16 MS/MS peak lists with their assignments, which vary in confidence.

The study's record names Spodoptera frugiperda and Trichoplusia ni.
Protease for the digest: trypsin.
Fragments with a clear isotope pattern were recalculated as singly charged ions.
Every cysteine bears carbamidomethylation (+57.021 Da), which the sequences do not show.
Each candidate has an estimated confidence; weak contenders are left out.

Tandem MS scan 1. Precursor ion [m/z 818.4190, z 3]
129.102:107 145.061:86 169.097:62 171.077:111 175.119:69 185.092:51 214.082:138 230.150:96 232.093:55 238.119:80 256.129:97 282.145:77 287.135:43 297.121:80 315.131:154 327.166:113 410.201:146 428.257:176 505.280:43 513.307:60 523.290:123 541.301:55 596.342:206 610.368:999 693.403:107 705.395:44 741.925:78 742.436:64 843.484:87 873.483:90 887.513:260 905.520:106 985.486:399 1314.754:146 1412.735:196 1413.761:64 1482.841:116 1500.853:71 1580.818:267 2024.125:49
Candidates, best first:
* SGSTPSAATLPAPTTKPPT[Phospho]PPAAVR (0.90)
Mods: phosphorylation on T19; Elemental formula: C104H174N29O37P; Measured neutral mass: 2452.235 Da
Assignments: b2 = 145.061, internal-PA = 169.097, y1 = 175.119, internal-PS = 185.092, b3-H2O = 214.082, internal-TK = 230.150, b3 = 232.093, internal-PSA-H2O = 238.119, internal-PSA = 256.129, b4-H2O = 315.131, internal-PSAA = 327.166, internal-PSAATL = 541.301, internal-PAPTTK = 596.342, y6 = 610.368, y7-H3PO4 = 693.403, y15-H3PO4++ = 741.925, y9-H3PO4 = 887.513, y9 = 985.486, y13-H3PO4 = 1314.754, y13 = 1412.735, y15-H3PO4 = 1482.841, y15 = 1580.818

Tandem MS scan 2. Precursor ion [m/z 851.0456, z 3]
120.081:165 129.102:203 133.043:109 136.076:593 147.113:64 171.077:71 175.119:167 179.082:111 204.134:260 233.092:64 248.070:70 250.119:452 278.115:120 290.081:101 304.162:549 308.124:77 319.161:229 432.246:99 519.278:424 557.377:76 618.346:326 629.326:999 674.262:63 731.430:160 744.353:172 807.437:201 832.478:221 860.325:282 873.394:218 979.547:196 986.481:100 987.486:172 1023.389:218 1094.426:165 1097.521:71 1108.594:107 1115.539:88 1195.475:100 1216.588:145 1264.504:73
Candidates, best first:
* KDGDEEGEYATSCEFTIVSLDGK picked at isotope +1 (0.99)
Mods: only the fixed ones; Elemental formula: C107H164N26O44S; Measured neutral mass: 2550.115 Da (M+1 peak)
Assignments: Imm-F = 120.081, y1-H2O = 129.102, Imm-C(cam) = 133.043, Imm-Y = 136.076, y1 = 147.113, y2 = 204.134, internal-SC = 248.070, internal-CE = 290.081, y3 = 319.161, y4 = 432.246, y5 = 519.278, y6 = 618.346, b6 = 674.262, y7 = 731.430, y8 = 832.478, b8 = 860.325, y9 = 979.547, b9 = 1023.389, b10 = 1094.426, y10 = 1108.594, b11 = 1195.475, b12-H2O = 1264.504

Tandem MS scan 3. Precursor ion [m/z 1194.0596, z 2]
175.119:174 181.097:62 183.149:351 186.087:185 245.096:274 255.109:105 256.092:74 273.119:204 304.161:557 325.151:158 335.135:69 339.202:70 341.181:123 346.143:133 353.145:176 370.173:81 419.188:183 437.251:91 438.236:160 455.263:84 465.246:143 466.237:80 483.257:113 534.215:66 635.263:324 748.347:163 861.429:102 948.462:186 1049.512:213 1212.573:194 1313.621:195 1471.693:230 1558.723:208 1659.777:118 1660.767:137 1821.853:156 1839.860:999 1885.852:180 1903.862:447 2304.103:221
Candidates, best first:
* QGSPIPM[Oxidation]TSGTTYTSLITDDER picked at isotope +1 (0.95)
Mods: oxidation on M7; Elemental formula: C99H160N26O40S; Measured neutral mass: 2386.105 Da (M+1 peak)
Assignments: y1 = 175.119, b2 = 186.087, internal-PM[Oxidation] = 245.096, b3-H2O = 255.109, b3-NH3 = 256.092, b3 = 273.119, y2 = 304.161, internal-PM[Oxidation]T = 346.143, b4-NH3 = 353.145, b4 = 370.173, y3 = 419.188, a5 = 455.263, b5-H2O = 465.246, b5 = 483.257, y4 = 534.215, y5 = 635.263, y6 = 748.347, y7 = 861.429, y8 = 948.462, y9 = 1049.512, y10 = 1212.573, y11 = 1313.621, y13 = 1471.693, y14 = 1558.723, y15 = 1659.777, y15 iso1 = 1660.767, y17-CH4SO = 1839.860, y17-H2O = 1885.852, y17 = 1903.862

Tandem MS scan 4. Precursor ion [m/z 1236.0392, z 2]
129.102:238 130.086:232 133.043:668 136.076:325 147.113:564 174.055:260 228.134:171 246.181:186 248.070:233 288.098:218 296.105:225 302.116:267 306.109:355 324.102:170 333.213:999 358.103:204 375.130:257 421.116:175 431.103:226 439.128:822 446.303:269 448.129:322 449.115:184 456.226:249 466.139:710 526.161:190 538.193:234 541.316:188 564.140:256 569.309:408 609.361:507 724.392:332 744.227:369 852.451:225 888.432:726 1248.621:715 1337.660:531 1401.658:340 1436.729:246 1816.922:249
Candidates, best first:
* W[Dioxidation]SCYDVQVSDM[Oxidation]SLQDYISVK (0.90)
Mods: dioxidation on W1 and oxidation on M11; Elemental formula: C106H159N25O39S2; Measured neutral mass: 2470.064 Da
Assignments: y1-H2O = 129.102, y1-NH3 = 130.086, Imm-C(cam) = 133.043, Imm-Y = 136.076, y1 = 147.113, internal-VQ = 228.134, y2 = 246.181, internal-SC = 248.070, b2-H2O = 288.098, internal-CY-CO = 296.105, b2 = 306.109, internal-CY = 324.102, y3 = 333.213, internal-CYD = 439.128, y4 = 446.303, b3-H2O = 448.129, b3 = 466.139, internal-SCYD = 526.161, internal-CYDV = 538.193, y5 = 609.361, y6 = 724.392, b5 = 744.227, y7 = 852.451, y12-CH4SO = 1337.660, y12 = 1401.658, y13-CH4SO = 1436.729

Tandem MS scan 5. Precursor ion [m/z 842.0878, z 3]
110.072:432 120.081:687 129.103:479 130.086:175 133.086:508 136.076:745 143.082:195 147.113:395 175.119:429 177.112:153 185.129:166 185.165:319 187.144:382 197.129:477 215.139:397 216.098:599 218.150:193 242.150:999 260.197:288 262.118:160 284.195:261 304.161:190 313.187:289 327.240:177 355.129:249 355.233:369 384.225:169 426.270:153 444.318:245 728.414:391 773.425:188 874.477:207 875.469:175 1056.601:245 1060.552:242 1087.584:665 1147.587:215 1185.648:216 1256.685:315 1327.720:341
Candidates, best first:
* SQADVIVHEIM[Oxidation]HSWTGNLVTNR picked at isotope +1 (0.85)
* another sequence or form (0.15)
Mods: oxidation on M11; Elemental formula: C108H171N33O35S; Measured neutral mass: 2523.242 Da (M+1 peak)
Assignments: Imm-H = 110.072, y1 = 175.119, b2 = 216.098, y7 = 773.425, y8 = 874.477, y9 = 1060.552, y10 = 1147.587

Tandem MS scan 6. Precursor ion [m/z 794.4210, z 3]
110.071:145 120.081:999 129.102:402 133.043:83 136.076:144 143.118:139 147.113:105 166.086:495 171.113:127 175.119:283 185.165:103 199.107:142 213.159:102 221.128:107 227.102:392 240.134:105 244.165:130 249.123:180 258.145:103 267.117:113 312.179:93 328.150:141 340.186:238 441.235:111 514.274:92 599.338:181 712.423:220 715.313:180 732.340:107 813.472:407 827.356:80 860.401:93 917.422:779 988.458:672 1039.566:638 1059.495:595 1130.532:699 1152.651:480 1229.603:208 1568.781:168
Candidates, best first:
* KEELVITPELVAAAGQW[Dioxidation]TTHR (0.90)
Mods: dioxidation on W17; Elemental formula: C105H169N29O34; Measured neutral mass: 2380.241 Da
Assignments: Imm-H = 110.071, internal-VA-CO = 143.118, internal-VA = 171.113, y1 = 175.119, internal-LV-CO = 185.165, internal-TP = 199.107, internal-LV = 213.159, internal-PE = 227.102, b2-H2O = 240.134, b2 = 258.145, y2 = 312.179, internal-TPE = 328.150, internal-PEL = 340.186, internal-ITPE = 441.235, y4 = 514.274, b5 = 599.338, b6 = 712.423, y5-NH3 = 715.313, y5 = 732.340, b7 = 813.472, y6 = 860.401, y7 = 917.422, y8 = 988.458, b9 = 1039.566, y9 = 1059.495, y10 = 1130.532, b10 = 1152.651, y11 = 1229.603, y14 = 1568.781

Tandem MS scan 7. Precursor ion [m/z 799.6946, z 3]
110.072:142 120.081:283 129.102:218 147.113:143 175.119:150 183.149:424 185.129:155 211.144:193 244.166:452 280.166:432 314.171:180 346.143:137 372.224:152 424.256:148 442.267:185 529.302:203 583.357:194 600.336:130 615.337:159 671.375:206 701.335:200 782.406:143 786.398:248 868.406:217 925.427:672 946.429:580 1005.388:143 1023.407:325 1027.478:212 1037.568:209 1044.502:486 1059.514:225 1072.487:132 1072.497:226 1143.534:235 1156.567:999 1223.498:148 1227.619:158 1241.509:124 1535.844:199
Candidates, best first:
* S[Phospho]PLHEHANGFAPLCDAASPTPK (0.35)
* another sequence or form (0.65)
Measured neutral mass: 2396.062 Da
Assignments: Imm-H = 110.072, Imm-F = 120.081, y1-H2O = 129.102, y1 = 147.113, internal-PL-CO = 183.149, internal-PL = 211.144, y2 = 244.166, b3-H3PO4 = 280.166, y4-H2O = 424.256, y4 = 442.267, y5 = 529.302, y6 = 600.336, y7 = 671.375, y8 = 786.398, b8-H3PO4 = 868.406, b9-H3PO4 = 925.427, y9 = 946.429, b9-H2O = 1005.388, b9 = 1023.407, y10 = 1059.514, b10-H3PO4 = 1072.497, b11-H3PO4 = 1143.534, y11 = 1156.567, b11-H2O = 1223.498, b11 = 1241.509

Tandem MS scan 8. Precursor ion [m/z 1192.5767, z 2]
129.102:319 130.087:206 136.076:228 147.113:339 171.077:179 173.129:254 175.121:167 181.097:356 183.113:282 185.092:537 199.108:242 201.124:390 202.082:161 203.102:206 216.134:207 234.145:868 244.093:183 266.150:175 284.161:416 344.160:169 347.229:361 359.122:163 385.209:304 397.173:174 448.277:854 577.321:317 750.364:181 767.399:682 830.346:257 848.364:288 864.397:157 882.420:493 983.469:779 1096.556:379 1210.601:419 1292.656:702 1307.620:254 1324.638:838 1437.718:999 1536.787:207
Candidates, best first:
* VTTTSNEDVLNNLTDW[Trp->Kynurenin]ETLSK (0.90)
Mods: oxidation to kynurenine on W16; Elemental formula: C100H162N26O41; Measured neutral mass: 2383.139 Da
Assignments: y1-H2O = 129.102, y1-NH3 = 130.087, y1 = 147.113, a2 = 173.129, b2-H2O = 183.113, internal-TT-H2O = 185.092, b2 = 201.124, internal-SN = 202.082, internal-TT = 203.102, y2-H2O = 216.134, y2 = 234.145, internal-NE = 244.093, b3-H2O = 284.161, y3 = 347.229, internal-NED = 359.122, b4-H2O = 385.209, y4 = 448.277, y5 = 577.321, y6-NH3 = 750.364, y6 = 767.399, b8-H2O = 830.346, b8 = 848.364, y7 = 882.420, y8 = 983.469, y9 = 1096.556, y10 = 1210.601, y11-NH3 = 1307.620, y11 = 1324.638, y12 = 1437.718, y13 = 1536.787

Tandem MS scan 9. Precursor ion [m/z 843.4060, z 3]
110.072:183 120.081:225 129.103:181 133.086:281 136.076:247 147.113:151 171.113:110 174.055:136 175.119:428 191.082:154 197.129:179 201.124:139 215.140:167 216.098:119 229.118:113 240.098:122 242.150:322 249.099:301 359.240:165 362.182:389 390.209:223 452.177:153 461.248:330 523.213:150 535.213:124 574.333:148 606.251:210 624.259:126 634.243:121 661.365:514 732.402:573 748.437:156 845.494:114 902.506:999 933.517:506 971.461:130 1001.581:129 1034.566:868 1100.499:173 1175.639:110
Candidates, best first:
* TGGSSYADNLEEQSSVGLASIASQR picked at isotope +1 (0.98)
Mods: none; Elemental formula: C103H167N31O43; Measured neutral mass: 2527.196 Da (M+1 peak)
Assignments: Imm-Y = 136.076, internal-GL = 171.113, y1 = 175.119, internal-SI = 201.124, b3 = 216.098, internal-GLA = 242.150, y3 = 390.209, y4 = 461.248, b6-H2O = 535.213, y5 = 574.333, b7-H2O = 606.251, b7 = 624.259, y6 = 661.365, y7 = 732.402, y8 = 845.494, y9 = 902.506, y10 = 1001.581, y12 = 1175.639

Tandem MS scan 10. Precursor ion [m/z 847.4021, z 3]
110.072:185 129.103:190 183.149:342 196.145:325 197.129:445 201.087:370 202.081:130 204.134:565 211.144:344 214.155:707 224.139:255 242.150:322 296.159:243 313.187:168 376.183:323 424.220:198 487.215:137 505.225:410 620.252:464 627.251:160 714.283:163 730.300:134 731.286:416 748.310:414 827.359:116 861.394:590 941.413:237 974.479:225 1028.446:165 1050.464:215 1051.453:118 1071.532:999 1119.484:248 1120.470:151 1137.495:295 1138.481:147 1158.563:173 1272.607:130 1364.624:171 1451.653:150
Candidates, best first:
* QLAEPSHW[Trp->Kynurenin]DSLNSPLIQDEGDGK (0.85)
* another sequence or form (0.15)
Mods: oxidation to kynurenine on W8; Elemental formula: C108H166N30O41; Measured neutral mass: 2539.184 Da
Assignments: Imm-H = 110.072, y1-H2O = 129.103, internal-PL-CO = 183.149, internal-AE = 201.087, internal-NS = 202.081, y2 = 204.134, internal-PL = 211.144, a2 = 214.155, b2-H2O = 224.139, b2 = 242.150, b3-NH3 = 296.159, b3 = 313.187, y4 = 376.183, b4-H2O = 424.220, y5-H2O = 487.215, y5 = 505.225, y6 = 620.252, internal-PSHW[Trp->Kynurenin]D = 627.251, internal-PSHW[Trp->Kynurenin]DS = 714.283, y7-H2O = 730.300, y7-NH3 = 731.286, y7 = 748.310, y8 = 861.394, y9 = 974.479, b9-H2O = 1050.464, b9-NH3 = 1051.453, y10 = 1071.532, b10-H2O = 1137.495, b10-NH3 = 1138.481, y11 = 1158.563, y12 = 1272.607, b12-H2O = 1364.624, b13-H2O = 1451.653

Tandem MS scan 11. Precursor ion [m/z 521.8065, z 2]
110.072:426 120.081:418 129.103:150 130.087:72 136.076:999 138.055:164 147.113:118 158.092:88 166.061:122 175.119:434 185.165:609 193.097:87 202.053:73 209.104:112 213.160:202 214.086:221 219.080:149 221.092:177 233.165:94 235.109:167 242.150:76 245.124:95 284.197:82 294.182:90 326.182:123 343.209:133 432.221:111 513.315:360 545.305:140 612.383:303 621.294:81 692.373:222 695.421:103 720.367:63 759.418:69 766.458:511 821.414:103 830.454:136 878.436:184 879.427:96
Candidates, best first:
* VIAM[Oxidation]VGLPAR (0.99)
Mods: oxidation on M4; Elemental formula: C46H83N13O12S; Measured neutral mass: 1041.598 Da
Assignments: y1-NH3 = 158.092, y1 = 175.119, a2 = 185.165, b2 = 213.160, b3 = 284.197, y3-NH3 = 326.182, y3 = 343.209, y5 = 513.315, y6 = 612.383, y7-CH4SO = 695.421, y7 = 759.418, y8-CH4SO = 766.458, y8 = 830.454

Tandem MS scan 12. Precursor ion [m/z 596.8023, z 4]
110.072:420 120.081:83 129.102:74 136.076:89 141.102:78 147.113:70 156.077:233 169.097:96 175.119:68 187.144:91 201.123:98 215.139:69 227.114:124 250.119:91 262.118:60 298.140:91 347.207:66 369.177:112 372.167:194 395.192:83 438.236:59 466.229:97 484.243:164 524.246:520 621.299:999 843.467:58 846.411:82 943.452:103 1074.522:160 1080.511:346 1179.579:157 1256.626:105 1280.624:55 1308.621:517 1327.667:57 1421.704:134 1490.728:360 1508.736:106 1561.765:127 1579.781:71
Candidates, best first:
* YAHLTDELHVEISALAPPAEAH (0.90)
* YAHLTDELHVEISAIAPPAEAH (0.05)
Mods: none; Elemental formula: C107H162N28O34; Measured neutral mass: 2383.180 Da
Assignments, assuming the first: Imm-H = 110.072, Imm-Y = 136.076, internal-AP-CO = 141.102, y1 = 156.077, internal-AP = 169.097, internal-LT-CO = 187.144, internal-IS = 201.123, internal-LT = 215.139, y2 = 227.114, internal-PAE = 298.140, internal-PAEA = 369.177, b3 = 372.167, internal-PPAE = 395.192, internal-PPAEA = 466.229, y5 = 524.246, y6 = 621.299, b8 = 943.452, b9 = 1080.511, b10 = 1179.579, a11 = 1280.624, b11 = 1308.621, b12 = 1421.704, b13-H2O = 1490.728, b13 = 1508.736, b14-H2O = 1561.765, b14 = 1579.781

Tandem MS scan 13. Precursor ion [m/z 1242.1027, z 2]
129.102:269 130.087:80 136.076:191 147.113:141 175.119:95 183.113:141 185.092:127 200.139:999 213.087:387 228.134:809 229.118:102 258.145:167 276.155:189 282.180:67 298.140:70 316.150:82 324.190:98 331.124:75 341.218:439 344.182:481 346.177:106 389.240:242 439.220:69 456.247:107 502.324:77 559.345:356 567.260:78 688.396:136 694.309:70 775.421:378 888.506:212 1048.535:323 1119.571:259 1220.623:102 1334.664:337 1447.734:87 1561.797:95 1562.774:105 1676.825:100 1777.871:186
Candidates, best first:
* NLLDSYTNN[Deamidated]INTACLSEGLLEK (0.55)
* NLLDSYTN[Deamidated]NINTACLSEGLLEK (0.40)
Measured neutral mass: 2482.191 Da
Assignments, assuming the first: y1-H2O = 129.102, y1-NH3 = 130.087, Imm-Y = 136.076, y1 = 147.113, a2 = 200.139, b2 = 228.134, internal-LD = 229.118, y2-H2O = 258.145, y2 = 276.155, internal-LDS-H2O = 298.140, internal-LDS = 316.150, b3-NH3 = 324.190, internal-TNN[Deamidated] = 331.124, b3 = 341.218, y3 = 389.240, b4-NH3 = 439.220, b4 = 456.247, y4 = 502.324, y5 = 559.345, y7 = 775.421, y8 = 888.506, y9 = 1048.535, y10 = 1119.571, y11 = 1220.623, y12 = 1334.664, y13 = 1447.734, y14 = 1562.774, y15 = 1676.825, y16 = 1777.871

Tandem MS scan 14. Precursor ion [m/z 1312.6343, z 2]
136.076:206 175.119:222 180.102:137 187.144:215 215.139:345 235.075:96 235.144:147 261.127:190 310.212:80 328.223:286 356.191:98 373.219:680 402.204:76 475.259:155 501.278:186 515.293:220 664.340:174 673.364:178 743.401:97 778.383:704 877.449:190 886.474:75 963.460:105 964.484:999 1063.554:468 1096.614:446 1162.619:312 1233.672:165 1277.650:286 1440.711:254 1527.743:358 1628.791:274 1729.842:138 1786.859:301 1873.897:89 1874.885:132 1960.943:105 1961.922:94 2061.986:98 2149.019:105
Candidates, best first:
* TLLM[Oxidation]STSSGTTSYDVVSVNYQPTR picked at isotope +1 (0.99)
Mods: oxidation on M4; Elemental formula: C111H179N29O42S; Measured neutral mass: 2623.254 Da (M+1 peak)
Assignments: Imm-Y = 136.076, y1 = 175.119, a2 = 187.144, b2 = 215.139, internal-M[Oxidation]S = 235.075, internal-LM[Oxidation] = 261.127, b3-H2O = 310.212, b3 = 328.223, y3-NH3 = 356.191, y3 = 373.219, b4 = 475.259, y4 = 501.278, y5 = 664.340, y6 = 778.383, y7 = 877.449, y8 = 964.484, y9 = 1063.554, y10 = 1162.619, y11 = 1277.650, y12 = 1440.711, y13 = 1527.743, y14 = 1628.791, y15 = 1729.842, y16 = 1786.859, y17 = 1873.897, y17 iso1 = 1874.885, y19 = 2061.986, y20 = 2149.019

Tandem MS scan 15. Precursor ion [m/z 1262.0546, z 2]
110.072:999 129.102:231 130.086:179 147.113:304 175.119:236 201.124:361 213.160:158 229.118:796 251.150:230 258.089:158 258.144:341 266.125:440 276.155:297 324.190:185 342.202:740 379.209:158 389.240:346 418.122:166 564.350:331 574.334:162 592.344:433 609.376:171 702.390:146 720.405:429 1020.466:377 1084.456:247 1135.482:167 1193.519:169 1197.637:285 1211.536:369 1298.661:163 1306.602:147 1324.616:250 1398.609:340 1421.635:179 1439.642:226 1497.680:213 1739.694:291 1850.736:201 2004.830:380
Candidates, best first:
* EVLLHQTCDDIDSW[Dioxidation]M[Oxidation]NELEK (0.85)
* another sequence or form (0.15)
Mods: dioxidation on W14 and oxidation on M15; Elemental formula: C105H163N27O41S2; Measured neutral mass: 2522.095 Da
Assignments: Imm-H = 110.072, y1-H2O = 129.102, y1-NH3 = 130.086, y1 = 147.113, a2 = 201.124, internal-VL = 213.160, b2 = 229.118, internal-LH = 251.150, y2-H2O = 258.144, internal-HQ = 266.125, y2 = 276.155, b3-H2O = 324.190, b3 = 342.202, internal-LHQ = 379.209, y3 = 389.240, a5 = 564.350, b5-H2O = 574.334, b5 = 592.344, b6-H2O = 702.390, b6 = 720.405, y8-CH4SO = 1020.466, y8 = 1084.456, y9-CH4SO = 1135.482, b10-H2O = 1193.519, b10 = 1211.536, b11-H2O = 1306.602, b11 = 1324.616, b12-H2O = 1421.635, b12 = 1439.642, y14-CH4SO = 1739.694, y16-CH4SO = 2004.830

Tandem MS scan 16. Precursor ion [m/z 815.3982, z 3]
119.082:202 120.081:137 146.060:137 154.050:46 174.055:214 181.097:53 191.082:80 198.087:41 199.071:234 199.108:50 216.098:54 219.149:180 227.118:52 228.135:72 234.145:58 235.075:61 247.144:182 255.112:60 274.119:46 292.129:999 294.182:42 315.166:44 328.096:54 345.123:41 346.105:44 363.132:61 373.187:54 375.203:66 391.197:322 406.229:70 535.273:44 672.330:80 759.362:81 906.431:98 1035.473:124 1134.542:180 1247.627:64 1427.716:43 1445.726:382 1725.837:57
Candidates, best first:
* TW[Trp->Kynurenin]VFVQSM[Oxidation]PTIVEFSHETASK (0.85)
* another sequence or form (0.15)
Mods: oxidation to kynurenine on W2 and oxidation on M8; Elemental formula: C110H166N26O35S; Measured neutral mass: 2443.173 Da
Assignments: Imm-F = 120.081, internal-PT-H2O = 181.097, internal-QS-H2O = 198.087, internal-PT = 199.108, internal-QS = 216.098, internal-VF-CO = 219.149, internal-VQ = 228.135, y2 = 234.145, internal-SM[Oxidation] = 235.075, internal-VF = 247.144, b2-H2O = 274.119, b2 = 292.129, internal-VQS = 315.166, internal-QSM[Oxidation]-H2O = 345.123, internal-QSM[Oxidation] = 363.132, b3-H2O = 373.187, internal-FVQ = 375.203, b3 = 391.197, y4 = 406.229, y5 = 535.273, y6 = 672.330, y7 = 759.362, y8 = 906.431, y9 = 1035.473, y10 = 1134.542, y11 = 1247.627, y13-H2O = 1427.716, y13 = 1445.726